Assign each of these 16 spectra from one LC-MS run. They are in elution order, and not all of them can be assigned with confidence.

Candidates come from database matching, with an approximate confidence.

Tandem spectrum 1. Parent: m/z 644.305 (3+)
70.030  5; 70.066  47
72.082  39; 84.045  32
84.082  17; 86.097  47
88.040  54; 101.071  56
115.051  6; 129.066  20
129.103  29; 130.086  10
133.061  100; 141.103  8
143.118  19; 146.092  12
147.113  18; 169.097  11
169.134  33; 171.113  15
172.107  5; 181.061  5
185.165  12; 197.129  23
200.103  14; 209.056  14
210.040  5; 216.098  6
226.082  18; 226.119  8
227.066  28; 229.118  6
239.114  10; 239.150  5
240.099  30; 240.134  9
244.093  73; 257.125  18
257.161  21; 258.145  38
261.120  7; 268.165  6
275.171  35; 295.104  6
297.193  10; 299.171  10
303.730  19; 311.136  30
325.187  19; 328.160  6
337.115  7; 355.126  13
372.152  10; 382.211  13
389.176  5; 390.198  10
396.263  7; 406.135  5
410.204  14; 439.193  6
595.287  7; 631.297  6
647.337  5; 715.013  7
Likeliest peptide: DQQQAVIDEQEKEDQK
Certainty: good, 90%
Annotated peaks: 147.11: y1, 275.17: y2, 390.20: y3, 647.34: y5, 631.30: y10++, 244.09: b2, 372.15: b3, 129.10: y1-H2O, 130.09: y1-NH3, 257.16: y2-H2O, 258.15: y2-NH3, 226.08: b2-H2O, 227.07: b2-NH3, 355.13: b3-NH3, 88.04: a1, 216.10: a2, 299.17: internal QAV, 328.16: internal QQA, 72.08: immonium V, 84.05: immonium E-H2O, 84.08: immonium K-NH3, 86.10: immonium L/I, 101.07: immonium Q

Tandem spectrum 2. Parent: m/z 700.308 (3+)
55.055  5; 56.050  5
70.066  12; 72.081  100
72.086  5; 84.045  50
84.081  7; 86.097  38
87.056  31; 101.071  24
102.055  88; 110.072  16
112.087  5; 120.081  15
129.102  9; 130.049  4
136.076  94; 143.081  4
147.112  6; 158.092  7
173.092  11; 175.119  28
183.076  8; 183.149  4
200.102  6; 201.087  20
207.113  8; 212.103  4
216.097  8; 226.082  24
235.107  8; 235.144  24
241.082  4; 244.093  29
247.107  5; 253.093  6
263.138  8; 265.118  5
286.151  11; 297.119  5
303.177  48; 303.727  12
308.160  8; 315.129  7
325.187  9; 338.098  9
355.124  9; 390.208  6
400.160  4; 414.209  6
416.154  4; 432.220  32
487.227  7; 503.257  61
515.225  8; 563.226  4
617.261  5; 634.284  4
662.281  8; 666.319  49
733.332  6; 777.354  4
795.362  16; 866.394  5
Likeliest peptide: VYDHFAQENEAEYAEQR
Certainty: firm, 99%
Annotated peaks: 175.12: y1, 303.18: y2, 432.22: y3, 503.26: y4, 666.32: y5, 795.36: y6, 866.39: y7, 263.14: b2, 515.23: b4, 733.33: b6, 617.26: b10++, 158.09: y1-NH3, 286.15: y2-NH3, 414.21: y3-H2O, 777.35: y6-H2O, 235.14: a2, 487.23: a4, 173.09: internal EA-CO, 183.08: internal EA-H2O, 200.10: internal AQ, 201.09: internal EA, 207.11: internal YA-CO, 216.10: internal EN-CO, 226.08: internal EN-H2O, 235.11: internal YA, 244.09: internal EN, 253.09: internal DH, 297.12: internal NEA-H2O, 315.13: internal NEA, 400.16: internal DHF, 416.15: internal YDH, 563.23: internal YDHF, 72.08: immonium V, 84.05: immonium E-H2O, 87.06: immonium N, 101.07: immonium Q, 102.06: immonium E, 110.07: immonium H, 112.09: immonium R-NH3, 120.08: immonium F, 136.08: immonium Y

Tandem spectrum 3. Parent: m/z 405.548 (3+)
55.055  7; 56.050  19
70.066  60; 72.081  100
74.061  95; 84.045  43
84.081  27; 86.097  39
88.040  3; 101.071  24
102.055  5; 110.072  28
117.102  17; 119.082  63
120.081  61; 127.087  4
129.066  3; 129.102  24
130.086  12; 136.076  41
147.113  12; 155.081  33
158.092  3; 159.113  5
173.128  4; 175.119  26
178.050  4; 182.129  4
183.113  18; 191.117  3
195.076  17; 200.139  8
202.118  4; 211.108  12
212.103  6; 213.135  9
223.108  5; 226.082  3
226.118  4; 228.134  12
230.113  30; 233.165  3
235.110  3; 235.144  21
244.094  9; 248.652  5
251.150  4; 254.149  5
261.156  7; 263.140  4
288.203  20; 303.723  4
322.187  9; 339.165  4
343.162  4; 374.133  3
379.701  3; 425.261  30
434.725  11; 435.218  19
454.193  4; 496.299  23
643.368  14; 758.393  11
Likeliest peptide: TQVQDFAHIR
Certainty: firm, 99%
Annotated peaks: 175.12: y1, 288.20: y2, 425.26: y3, 213.14: y3++, 496.30: y4, 248.65: y4++, 643.37: y5, 322.19: y5++, 758.39: y6, 379.70: y6++, 230.11: b2, 158.09: y1-NH3, 434.73: y7-H2O++, 435.22: y7-NH3++, 212.10: b2-H2O, 74.06: a1, 202.12: a2, 200.14: internal QV-CO, 228.13: internal QV, 244.09: internal QD, 251.15: internal HI, 343.16: internal VQD, 72.08: immonium V, 84.05: immonium Q-NH3, 86.10: immonium L/I, 88.04: immonium D, 101.07: immonium Q, 110.07: immonium H, 120.08: immonium F

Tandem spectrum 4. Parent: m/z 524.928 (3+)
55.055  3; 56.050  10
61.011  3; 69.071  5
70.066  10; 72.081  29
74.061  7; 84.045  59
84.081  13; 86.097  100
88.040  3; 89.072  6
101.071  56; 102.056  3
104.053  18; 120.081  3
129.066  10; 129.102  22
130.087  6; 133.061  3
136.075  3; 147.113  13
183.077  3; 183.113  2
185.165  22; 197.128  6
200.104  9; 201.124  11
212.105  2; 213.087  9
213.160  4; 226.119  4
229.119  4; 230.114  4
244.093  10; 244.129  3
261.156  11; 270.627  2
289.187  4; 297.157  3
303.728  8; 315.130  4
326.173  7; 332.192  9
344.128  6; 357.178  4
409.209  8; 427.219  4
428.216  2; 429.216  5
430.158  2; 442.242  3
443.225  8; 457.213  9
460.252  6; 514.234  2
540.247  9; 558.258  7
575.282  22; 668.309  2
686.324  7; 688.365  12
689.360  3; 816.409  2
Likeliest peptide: MPDLTQAQIDQANK
Certainty: firm, 99%
Annotated peaks: 147.11: y1, 74.06: y1++, 261.16: y2, 332.19: y3, 460.25: y4, 575.28: y5, 688.37: y6, 816.41: y7, 344.13: b3, 457.21: b4, 558.26: b5, 686.32: b6, 129.10: y1-H2O, 130.09: y1-NH3, 244.13: y2-NH3, 442.24: y4-H2O, 443.23: y4-NH3, 540.25: b5-H2O, 668.31: b6-H2O, 429.22: a4, 200.10: internal QA, 201.12: internal DL-CO, 212.11: internal TQ-H2O, 213.09: internal PD, 229.12: internal DL, 230.11: internal TQ, 244.09: internal DQ, 315.13: internal DQA, 326.17: internal PDL, 357.18: internal QID, 427.22: internal PDLT, 428.22: internal AQID, 70.07: immonium P, 84.05: immonium Q-NH3, 84.08: immonium K-NH3, 86.10: immonium L/I, 88.04: immonium D, 101.07: immonium Q, 104.05: immonium M

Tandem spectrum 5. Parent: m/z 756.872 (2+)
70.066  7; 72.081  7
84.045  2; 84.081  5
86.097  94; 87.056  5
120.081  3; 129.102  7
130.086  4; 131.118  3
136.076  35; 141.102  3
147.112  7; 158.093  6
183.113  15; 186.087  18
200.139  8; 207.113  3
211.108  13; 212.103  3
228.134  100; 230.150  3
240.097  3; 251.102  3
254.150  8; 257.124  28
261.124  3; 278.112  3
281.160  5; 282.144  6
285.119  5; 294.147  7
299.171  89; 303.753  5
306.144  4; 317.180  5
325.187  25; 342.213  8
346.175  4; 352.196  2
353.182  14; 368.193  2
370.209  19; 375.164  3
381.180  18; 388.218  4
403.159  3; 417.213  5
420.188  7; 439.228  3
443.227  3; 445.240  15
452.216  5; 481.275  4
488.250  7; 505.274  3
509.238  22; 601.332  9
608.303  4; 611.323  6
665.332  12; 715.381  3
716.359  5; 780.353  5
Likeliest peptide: LNAAYSLDGVGASM(+15.99)K
Certainty: firm, 99%
Annotated peaks: 147.11: y1, 294.15: y2, 381.18: y3, 452.22: y4, 509.24: y5, 608.30: y6, 665.33: y7, 780.35: y8, 228.13: b2, 299.17: b3, 370.21: b4, 129.10: y1-H2O, 130.09: y1-NH3, 230.15: y2-CH4SO, 317.18: y3-CH4SO, 388.22: y4-CH4SO, 445.24: y5-CH4SO, 601.33: y7-CH4SO, 211.11: b2-NH3, 281.16: b3-H2O, 282.14: b3-NH3, 352.20: b4-H2O, 353.18: b4-NH3, 715.38: b7-H2O, 716.36: b7-NH3, 200.14: a2, 342.21: a4, 158.09: internal NA-CO, 186.09: internal NA, 251.10: internal YS, 257.12: internal NAA, 306.14: internal AAY, 420.19: internal NAAY, 72.08: immonium V, 84.08: immonium K-NH3, 86.10: immonium L/I, 87.06: immonium N, 136.08: immonium Y

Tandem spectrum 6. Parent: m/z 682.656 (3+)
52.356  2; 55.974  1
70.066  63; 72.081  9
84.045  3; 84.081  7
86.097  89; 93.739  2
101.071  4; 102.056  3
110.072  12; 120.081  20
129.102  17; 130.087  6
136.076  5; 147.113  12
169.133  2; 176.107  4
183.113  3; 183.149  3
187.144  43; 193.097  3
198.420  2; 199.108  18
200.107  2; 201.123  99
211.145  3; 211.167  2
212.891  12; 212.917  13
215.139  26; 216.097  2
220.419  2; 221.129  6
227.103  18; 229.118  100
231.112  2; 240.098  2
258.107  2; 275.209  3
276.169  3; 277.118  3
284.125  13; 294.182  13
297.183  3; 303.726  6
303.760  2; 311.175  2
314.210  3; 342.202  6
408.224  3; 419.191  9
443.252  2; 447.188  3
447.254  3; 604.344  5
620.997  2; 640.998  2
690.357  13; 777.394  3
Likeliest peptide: DLLPEGYTNEHSPNGQFK
Certainty: good, 90%
Annotated peaks: 147.11: y1, 294.18: y2, 690.36: y6, 777.39: y7, 229.12: b2, 342.20: b3, 129.10: y1-H2O, 130.09: y1-NH3, 276.17: y2-H2O, 201.12: a2, 314.21: a3, 183.15: internal LP-CO, 199.11: internal PE-CO, 211.15: internal LP, 216.10: internal TN, 227.10: internal PE, 284.13: internal PEG, 447.19: internal PEGY, 70.07: immonium P, 84.05: immonium E-H2O, 84.08: immonium K-NH3, 86.10: immonium L/I, 101.07: immonium Q, 102.06: immonium E, 110.07: immonium H, 120.08: immonium F, 136.08: immonium Y

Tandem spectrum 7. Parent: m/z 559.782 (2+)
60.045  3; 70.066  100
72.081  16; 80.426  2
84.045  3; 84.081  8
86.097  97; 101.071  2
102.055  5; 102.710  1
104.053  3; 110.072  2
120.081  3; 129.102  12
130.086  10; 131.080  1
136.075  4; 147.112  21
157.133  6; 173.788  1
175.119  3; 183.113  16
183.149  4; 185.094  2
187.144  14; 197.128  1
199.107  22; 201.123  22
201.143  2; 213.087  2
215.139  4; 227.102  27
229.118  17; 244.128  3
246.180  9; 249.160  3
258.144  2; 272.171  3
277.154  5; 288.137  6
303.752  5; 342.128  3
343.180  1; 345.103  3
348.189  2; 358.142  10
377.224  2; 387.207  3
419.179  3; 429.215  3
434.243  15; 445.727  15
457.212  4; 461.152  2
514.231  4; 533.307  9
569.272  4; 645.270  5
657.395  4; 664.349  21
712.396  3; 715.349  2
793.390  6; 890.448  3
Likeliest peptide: LDPEMVGMVK
Certainty: firm, 99%
Annotated peaks: 147.11: y1, 246.18: y2, 377.22: y3, 434.24: y4, 533.31: y5, 664.35: y6, 793.39: y7, 890.45: y8, 445.73: y8++, 229.12: b2, 129.10: y1-H2O, 130.09: y1-NH3, 201.12: a2, 199.11: internal PE-CO, 213.09: internal DP, 227.10: internal PE, 288.14: internal MVG, 342.13: internal DPE, 358.14: internal PEM, 387.21: internal VGMV, 419.18: internal MVGM, 457.21: internal PEMV, 514.23: internal PEMVG, 645.27: internal PEMVGM, 70.07: immonium P, 72.08: immonium V, 84.05: immonium E-H2O, 84.08: immonium K-NH3, 86.10: immonium L/I, 102.06: immonium E, 104.05: immonium M

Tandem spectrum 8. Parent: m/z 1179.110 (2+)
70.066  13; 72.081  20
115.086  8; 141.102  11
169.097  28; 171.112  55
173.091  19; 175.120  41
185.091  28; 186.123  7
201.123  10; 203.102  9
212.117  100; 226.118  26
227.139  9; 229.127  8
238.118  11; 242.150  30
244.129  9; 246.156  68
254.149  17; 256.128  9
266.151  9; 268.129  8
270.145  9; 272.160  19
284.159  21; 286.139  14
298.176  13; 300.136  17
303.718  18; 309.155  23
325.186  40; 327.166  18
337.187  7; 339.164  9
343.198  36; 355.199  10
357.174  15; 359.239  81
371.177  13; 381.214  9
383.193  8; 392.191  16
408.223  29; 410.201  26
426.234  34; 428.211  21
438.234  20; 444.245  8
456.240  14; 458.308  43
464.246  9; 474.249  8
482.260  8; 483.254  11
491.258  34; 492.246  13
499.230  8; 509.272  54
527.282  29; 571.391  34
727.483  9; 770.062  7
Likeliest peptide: VAATTTPAMAQSEEQNGVLVIAR
Certainty: good, 90%
Annotated peaks: 175.12: y1, 246.16: y2, 359.24: y3, 458.31: y4, 571.39: y5, 727.48: y7, 171.11: b2, 242.15: b3, 343.20: b4, 444.25: b5, 229.13: y2-NH3, 325.19: b4-H2O, 426.23: b5-H2O, 527.28: b6-H2O, 141.10: internal PA-CO, 169.10: internal PA, 173.09: internal AT, 185.09: internal TT-H2O, 203.10: internal TT, 226.12: internal AAT-H2O, 244.13: internal AAT, 270.15: internal TPA, 300.14: internal PAM, 371.18: internal PAMA, 499.23: internal PAMAQ, 70.07: immonium P, 72.08: immonium V

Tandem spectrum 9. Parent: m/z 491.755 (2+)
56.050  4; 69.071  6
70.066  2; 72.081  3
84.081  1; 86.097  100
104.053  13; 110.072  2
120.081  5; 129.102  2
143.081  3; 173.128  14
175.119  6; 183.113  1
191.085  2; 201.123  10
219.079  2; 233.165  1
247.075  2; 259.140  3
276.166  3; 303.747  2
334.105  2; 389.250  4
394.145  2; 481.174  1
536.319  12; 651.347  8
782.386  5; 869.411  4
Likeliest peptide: ISMDFITR
Certainty: firm, 99%
Annotated peaks: 175.12: y1, 276.17: y2, 389.25: y3, 536.32: y4, 651.35: y5, 782.39: y6, 869.41: y7, 201.12: b2, 259.14: y2-NH3, 183.11: b2-H2O, 173.13: a2, 191.09: internal SM-CO, 219.08: internal SM, 247.08: internal MD, 334.11: internal SMD, 394.15: internal MDF, 481.17: internal SMDF, 86.10: immonium L/I, 104.05: immonium M, 120.08: immonium F

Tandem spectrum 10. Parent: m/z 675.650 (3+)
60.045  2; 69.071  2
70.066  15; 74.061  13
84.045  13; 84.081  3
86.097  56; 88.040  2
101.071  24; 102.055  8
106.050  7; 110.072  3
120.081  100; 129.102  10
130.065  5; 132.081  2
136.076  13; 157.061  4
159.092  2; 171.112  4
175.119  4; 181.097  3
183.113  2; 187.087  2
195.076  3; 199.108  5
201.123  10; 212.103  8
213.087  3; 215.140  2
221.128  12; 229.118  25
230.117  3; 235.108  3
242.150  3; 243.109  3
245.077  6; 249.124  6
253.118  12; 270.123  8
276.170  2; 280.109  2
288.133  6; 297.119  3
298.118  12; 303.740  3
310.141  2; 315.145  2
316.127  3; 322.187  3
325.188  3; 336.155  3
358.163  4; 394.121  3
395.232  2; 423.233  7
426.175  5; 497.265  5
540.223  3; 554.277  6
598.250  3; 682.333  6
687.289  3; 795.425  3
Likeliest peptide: EWQNFKPQDQELQTFS
Certainty: tentative, 60%
Could also be: anything else, tentative, 40%
Annotated peaks: 106.05: y1, 253.12: y2, 316.13: b2, 88.04: y1-H2O, 235.11: y2-H2O, 336.16: y3-H2O, 298.12: b2-H2O, 426.18: b3-H2O, 540.22: b4-H2O, 687.29: b5-H2O, 102.06: a1, 288.13: a2, 221.13: internal TF-CO, 242.15: internal LQ, 243.11: internal QN, 249.12: internal TF, 276.17: internal FK, 315.15: internal WQ, 598.25: internal PQDQE, 60.05: immonium S, 70.07: immonium P, 74.06: immonium T, 84.05: immonium E-H2O, 84.08: immonium K-NH3, 86.10: immonium L/I, 101.07: immonium Q, 120.08: immonium F, 159.09: immonium W
Likely co-fragmented peptide: IDEPTLQMTFR (2+), giving 175.12: y1, 229.12: b2, 322.19: y2, 358.16: b3, 423.23: y3, 554.28: y4, 682.33: y5

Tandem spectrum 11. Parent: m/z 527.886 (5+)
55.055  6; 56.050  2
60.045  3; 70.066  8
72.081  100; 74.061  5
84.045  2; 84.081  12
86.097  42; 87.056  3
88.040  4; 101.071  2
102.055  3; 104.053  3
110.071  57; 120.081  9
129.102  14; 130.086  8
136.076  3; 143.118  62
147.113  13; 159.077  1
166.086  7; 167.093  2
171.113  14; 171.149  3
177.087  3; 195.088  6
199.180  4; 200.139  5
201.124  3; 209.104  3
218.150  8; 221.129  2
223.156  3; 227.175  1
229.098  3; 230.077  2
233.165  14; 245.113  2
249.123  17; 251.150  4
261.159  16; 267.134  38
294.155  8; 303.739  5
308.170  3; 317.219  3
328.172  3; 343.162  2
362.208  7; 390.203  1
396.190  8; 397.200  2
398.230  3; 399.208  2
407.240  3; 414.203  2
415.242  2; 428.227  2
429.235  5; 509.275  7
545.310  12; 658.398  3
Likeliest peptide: AVVGHLIEAHVLDNVDSAHLPMVAK
Certainty: good, 90%
Annotated peaks: 147.11: y1, 74.06: y1++, 218.15: y2, 317.22: y3, 545.31: y5, 658.40: y6, 398.23: y7++, 171.11: b2, 129.10: y1-H2O, 130.09: y1-NH3, 200.14: y2-H2O, 201.12: y2-NH3, 143.12: a2, 159.08: internal SA, 167.09: internal GH-CO, 195.09: internal GH, 199.18: internal LI-CO, 209.10: internal AH, 223.16: internal HL-CO, 227.18: internal LI, 230.08: internal DN, 251.15: internal HL, 294.16: internal VGH, 308.17: internal GHL, 343.16: internal LDN, 399.21: internal PMVA, 407.24: internal VGHL, 60.05: immonium S, 70.07: immonium P, 72.08: immonium V, 84.05: immonium E-H2O, 84.08: immonium K-NH3, 86.10: immonium L/I, 87.06: immonium N, 88.04: immonium D, 102.06: immonium E, 104.05: immonium M, 110.07: immonium H

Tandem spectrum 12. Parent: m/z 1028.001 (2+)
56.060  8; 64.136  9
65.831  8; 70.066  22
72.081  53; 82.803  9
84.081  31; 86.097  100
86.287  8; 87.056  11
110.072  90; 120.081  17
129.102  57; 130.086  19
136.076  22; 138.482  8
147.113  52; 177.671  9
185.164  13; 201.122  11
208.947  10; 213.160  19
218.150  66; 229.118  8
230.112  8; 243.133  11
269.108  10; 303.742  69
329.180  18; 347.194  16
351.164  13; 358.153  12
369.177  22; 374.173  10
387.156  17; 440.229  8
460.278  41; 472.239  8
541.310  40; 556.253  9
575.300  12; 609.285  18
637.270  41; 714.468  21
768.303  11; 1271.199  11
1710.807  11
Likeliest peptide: (-17.03)-QGISMHMQTLVEAADLEAK
Certainty: good, 90%
Annotated peaks: 147.11: y1, 218.15: y2, 347.19: y3, 460.28: y4, 575.30: y5, 369.18: b4, 637.27: b6, 768.30: b7, 129.10: y1-H2O, 130.09: y1-NH3, 201.12: y2-NH3, 329.18: y3-H2O, 351.16: b4-H2O, 609.29: a6, 185.16: internal LV-CO, 213.16: internal LV, 229.12: internal VE, 230.11: internal QT, 243.13: internal LE, 269.11: internal MH, 72.08: immonium V, 84.08: immonium K-NH3, 86.10: immonium L/I, 110.07: immonium H

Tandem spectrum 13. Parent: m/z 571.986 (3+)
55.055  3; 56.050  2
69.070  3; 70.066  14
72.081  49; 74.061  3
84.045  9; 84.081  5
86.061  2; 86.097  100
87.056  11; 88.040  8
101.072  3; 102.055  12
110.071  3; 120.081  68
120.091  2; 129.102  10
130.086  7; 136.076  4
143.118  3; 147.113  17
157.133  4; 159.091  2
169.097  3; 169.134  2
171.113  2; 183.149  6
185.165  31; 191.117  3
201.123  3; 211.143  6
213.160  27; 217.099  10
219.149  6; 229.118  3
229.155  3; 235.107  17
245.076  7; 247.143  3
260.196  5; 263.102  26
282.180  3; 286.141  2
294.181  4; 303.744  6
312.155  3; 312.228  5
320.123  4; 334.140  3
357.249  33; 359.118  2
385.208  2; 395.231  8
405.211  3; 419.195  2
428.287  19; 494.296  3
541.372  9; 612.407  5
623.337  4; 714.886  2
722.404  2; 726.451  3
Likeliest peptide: VLVFDGIDENALAPLK
Certainty: firm, 99%
Annotated peaks: 147.11: y1, 74.06: y1++, 260.20: y2, 357.25: y3, 428.29: y4, 541.37: y5, 612.41: y6, 726.45: y7, 213.16: b2, 312.23: b3, 129.10: y1-H2O, 130.09: y1-NH3, 185.17: a2, 143.12: internal GI-CO, 169.10: internal AP, 171.11: internal GI, 183.15: internal PL-CO, 201.12: internal ID-CO, 211.14: internal PL, 219.15: internal VF-CO, 229.12: internal ID, 235.11: internal FD-CO, 245.08: internal DE, 247.14: internal VF, 263.10: internal FD, 282.18: internal LAP, 286.14: internal DGI, 320.12: internal FDG, 359.12: internal DEN, 419.20: internal VFDG, 70.07: immonium P, 72.08: immonium V, 84.05: immonium E-H2O, 84.08: immonium K-NH3, 86.10: immonium L/I, 87.06: immonium N, 88.04: immonium D, 102.06: immonium E, 120.08: immonium F

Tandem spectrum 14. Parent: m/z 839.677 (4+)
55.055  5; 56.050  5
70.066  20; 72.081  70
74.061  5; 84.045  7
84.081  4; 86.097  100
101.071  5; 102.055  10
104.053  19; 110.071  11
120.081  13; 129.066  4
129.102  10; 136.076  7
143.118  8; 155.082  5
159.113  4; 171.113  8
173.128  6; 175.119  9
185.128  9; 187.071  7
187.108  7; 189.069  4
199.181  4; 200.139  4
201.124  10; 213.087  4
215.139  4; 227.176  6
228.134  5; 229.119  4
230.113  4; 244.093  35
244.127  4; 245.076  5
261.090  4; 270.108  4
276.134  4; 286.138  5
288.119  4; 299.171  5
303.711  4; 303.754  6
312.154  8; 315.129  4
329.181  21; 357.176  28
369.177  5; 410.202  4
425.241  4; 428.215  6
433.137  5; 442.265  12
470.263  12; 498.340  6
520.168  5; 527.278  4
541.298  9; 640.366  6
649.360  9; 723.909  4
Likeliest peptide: AGDLIAVSGMEDISVGETVVDPAHHDELPLLR
Certainty: good, 90%
Annotated peaks: 175.12: y1, 498.34: y4, 649.36: y11++, 129.07: b2, 244.09: b3, 357.18: b4, 470.26: b5, 541.30: b6, 640.37: b7, 101.07: a2, 329.18: a4, 442.27: a5, 143.12: internal AV-CO, 159.11: internal VS-CO, 171.11: internal AV, 173.13: internal IS-CO, 185.13: internal IA, 187.07: internal GE, 187.11: internal VS, 189.07: internal GM, 199.18: internal LI-CO, 201.12: internal IS, 213.09: internal DP, 227.18: internal LI, 229.12: internal DL, 245.08: internal ED, 261.09: internal ME, 270.11: internal GET-H2O, 286.14: internal GDL, 288.12: internal GET, 312.15: internal VDP, 433.14: internal GMED, 70.07: immonium P, 72.08: immonium V, 74.06: immonium T, 84.05: immonium E-H2O, 86.10: immonium L/I, 102.06: immonium E, 104.05: immonium M, 110.07: immonium H

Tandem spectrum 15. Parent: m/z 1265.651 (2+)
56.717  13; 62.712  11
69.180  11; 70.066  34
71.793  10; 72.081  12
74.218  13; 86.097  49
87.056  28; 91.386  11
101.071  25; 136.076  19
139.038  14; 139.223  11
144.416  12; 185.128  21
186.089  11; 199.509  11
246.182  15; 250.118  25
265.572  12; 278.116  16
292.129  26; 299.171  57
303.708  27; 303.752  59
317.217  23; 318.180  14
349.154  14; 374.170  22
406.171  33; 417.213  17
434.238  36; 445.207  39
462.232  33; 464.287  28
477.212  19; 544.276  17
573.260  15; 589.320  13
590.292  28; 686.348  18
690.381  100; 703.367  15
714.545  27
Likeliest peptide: IANYQITALDYENAFIPEFAVK
Certainty: good, 90%
Annotated peaks: 246.18: y2, 317.22: y3, 464.29: y4, 690.38: y6, 185.13: b2, 299.17: b3, 462.23: b4, 590.29: b5, 703.37: b6, 445.21: b4-NH3, 573.26: b5-NH3, 686.35: b6-NH3, 434.24: a4, 186.09: internal AN, 292.13: internal YQ, 318.18: internal FAV, 374.17: internal PEF, 406.17: internal NYQ, 544.28: internal PEFAV, 70.07: immonium P, 72.08: immonium V, 86.10: immonium L/I, 87.06: immonium N, 101.07: immonium Q, 136.08: immonium Y

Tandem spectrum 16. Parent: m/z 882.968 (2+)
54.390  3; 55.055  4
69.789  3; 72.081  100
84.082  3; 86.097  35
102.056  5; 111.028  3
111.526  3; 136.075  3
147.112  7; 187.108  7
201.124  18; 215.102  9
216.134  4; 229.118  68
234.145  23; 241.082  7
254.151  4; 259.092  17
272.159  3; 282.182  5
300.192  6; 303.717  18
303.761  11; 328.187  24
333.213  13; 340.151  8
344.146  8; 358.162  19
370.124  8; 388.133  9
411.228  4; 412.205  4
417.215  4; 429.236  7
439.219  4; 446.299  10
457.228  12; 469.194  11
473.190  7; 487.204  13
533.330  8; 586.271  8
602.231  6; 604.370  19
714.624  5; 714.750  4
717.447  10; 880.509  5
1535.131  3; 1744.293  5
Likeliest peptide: LDVEEEVAYIASLVSK
Certainty: firm, 99%
Annotated peaks: 147.11: y1, 234.15: y2, 333.21: y3, 446.30: y4, 533.33: y5, 604.37: y6, 717.45: y7, 880.51: y8, 229.12: b2, 328.19: b3, 457.23: b4, 586.27: b5, 216.13: y2-H2O, 439.22: b4-H2O, 201.12: a2, 300.19: a3, 429.24: a4, 187.11: internal VS, 215.10: internal DV, 241.08: internal EE-H2O, 254.15: internal IAS-H2O, 259.09: internal EE, 272.16: internal IAS, 340.15: internal VEE-H2O, 344.15: internal DVE, 358.16: internal VEE, 370.12: internal EEE-H2O, 388.13: internal EEE, 473.19: internal DVEE, 487.20: internal VEEE, 72.08: immonium V, 84.08: immonium K-NH3, 86.10: immonium L/I, 102.06: immonium E, 136.08: immonium Y

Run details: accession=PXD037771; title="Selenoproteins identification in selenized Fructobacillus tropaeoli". Species sampled: Fructobacillus tropaeoli. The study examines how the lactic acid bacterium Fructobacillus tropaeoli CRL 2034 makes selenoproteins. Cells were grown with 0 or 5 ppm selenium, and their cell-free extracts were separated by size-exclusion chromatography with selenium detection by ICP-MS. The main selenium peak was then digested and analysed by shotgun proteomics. Protease for the digest: trypsin. Fragment spectra were generated by HCD and measured on Q Exactive HF.